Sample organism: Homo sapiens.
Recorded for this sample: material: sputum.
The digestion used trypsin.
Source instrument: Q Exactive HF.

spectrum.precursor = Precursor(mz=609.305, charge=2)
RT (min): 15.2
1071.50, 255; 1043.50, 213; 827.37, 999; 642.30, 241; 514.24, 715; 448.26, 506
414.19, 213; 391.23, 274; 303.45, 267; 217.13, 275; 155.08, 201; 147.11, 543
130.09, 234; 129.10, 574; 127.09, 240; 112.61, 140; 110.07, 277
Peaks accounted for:
147.11  y1
391.23  y3
448.26  y4
514.24  b4
642.30  b5
827.37  b7
414.19  b7++
1071.50  b9
129.10  y1-H2O
130.09  y1-NH3
1043.50  a9
127.09  int GP-CO
155.08  int GP
Proposed peptide: RNQDQQGPFK 99%
Modified residues: none; Elemental formula: C51H80N18O17; Backbone bonds with an ion: 5 of 9; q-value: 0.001; From protein: Mucin-5AC (MUC5AC, P98088); Taxon: Homo sapiens; Precursor neutral mass: 1216.595 Da; Termini: one end was not made by the enzyme; Order not shown by the fragments: R1-D4, P8-F9